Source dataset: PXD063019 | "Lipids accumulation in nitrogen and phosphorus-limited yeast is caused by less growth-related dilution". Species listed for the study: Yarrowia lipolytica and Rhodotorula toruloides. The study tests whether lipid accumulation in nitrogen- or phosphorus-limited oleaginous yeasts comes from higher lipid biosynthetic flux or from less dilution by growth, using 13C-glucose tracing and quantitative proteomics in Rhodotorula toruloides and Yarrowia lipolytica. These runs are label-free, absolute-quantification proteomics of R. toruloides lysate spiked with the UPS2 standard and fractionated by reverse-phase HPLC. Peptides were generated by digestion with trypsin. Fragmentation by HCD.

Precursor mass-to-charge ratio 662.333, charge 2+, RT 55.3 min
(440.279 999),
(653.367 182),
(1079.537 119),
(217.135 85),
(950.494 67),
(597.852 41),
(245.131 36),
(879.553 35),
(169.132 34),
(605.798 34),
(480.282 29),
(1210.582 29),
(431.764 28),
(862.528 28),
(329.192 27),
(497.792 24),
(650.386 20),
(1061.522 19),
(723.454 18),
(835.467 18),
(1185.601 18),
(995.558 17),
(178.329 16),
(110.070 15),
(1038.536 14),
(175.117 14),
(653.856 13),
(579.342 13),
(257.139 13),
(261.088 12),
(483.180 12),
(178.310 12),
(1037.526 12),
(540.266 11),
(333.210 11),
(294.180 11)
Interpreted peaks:
333.21	y3+
480.28	y4+
579.34	y5+
650.39	y6+
835.47	y8+
950.49	y9+
1079.54	y10+
540.27	y10++
1210.58	y11+
605.80	y11++
245.13	b2+
1061.52	y10-H2O+
217.14	a2+
Peptide: IMEDGQAVFSVK, very high
Molecular formula: C58H94N14O19S
Calculated monoisotopic mass: 1322.6540 Da
Intensity explained: 23%
Measured neutral mass: 1322.651 Da
Residues the ladder does not order: G5-Q6, S10-K12